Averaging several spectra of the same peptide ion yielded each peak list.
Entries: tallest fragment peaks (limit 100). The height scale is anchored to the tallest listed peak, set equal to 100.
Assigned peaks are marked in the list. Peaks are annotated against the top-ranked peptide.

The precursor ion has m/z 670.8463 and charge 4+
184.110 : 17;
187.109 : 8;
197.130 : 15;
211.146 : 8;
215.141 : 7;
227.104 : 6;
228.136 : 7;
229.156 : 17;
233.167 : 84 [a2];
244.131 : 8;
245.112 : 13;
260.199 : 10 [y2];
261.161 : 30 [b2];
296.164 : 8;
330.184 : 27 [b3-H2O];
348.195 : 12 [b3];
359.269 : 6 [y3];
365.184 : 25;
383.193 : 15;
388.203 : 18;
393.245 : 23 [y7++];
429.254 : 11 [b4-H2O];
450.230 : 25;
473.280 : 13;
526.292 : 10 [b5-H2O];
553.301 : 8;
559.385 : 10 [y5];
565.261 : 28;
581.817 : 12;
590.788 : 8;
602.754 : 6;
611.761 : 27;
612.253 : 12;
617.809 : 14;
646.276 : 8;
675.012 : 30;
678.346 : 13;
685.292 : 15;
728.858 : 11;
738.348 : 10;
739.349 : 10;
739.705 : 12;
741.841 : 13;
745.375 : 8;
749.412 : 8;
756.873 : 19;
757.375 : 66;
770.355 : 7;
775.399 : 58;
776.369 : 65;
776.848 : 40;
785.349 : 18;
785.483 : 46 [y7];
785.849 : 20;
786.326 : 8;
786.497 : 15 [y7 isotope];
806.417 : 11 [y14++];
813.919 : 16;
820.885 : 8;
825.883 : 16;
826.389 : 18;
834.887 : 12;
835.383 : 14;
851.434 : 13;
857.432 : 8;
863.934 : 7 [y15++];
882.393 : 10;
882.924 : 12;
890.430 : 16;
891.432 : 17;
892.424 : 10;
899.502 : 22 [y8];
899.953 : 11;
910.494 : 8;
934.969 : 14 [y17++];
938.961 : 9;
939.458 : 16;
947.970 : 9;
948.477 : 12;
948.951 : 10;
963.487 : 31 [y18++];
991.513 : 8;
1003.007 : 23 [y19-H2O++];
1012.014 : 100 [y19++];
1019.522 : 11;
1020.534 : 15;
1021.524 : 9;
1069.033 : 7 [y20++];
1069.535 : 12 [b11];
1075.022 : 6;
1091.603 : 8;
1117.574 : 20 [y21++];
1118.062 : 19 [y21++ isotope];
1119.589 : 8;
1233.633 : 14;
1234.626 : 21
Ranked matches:
- LFSVPNPGAADDFLSVINPESLVIK, carrying a potassium ion in place of a proton (+37.956 Da) at an undetermined site | 99%

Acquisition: Species sampled: Escherichia coli. For these spectra the fragmentation method was HCD.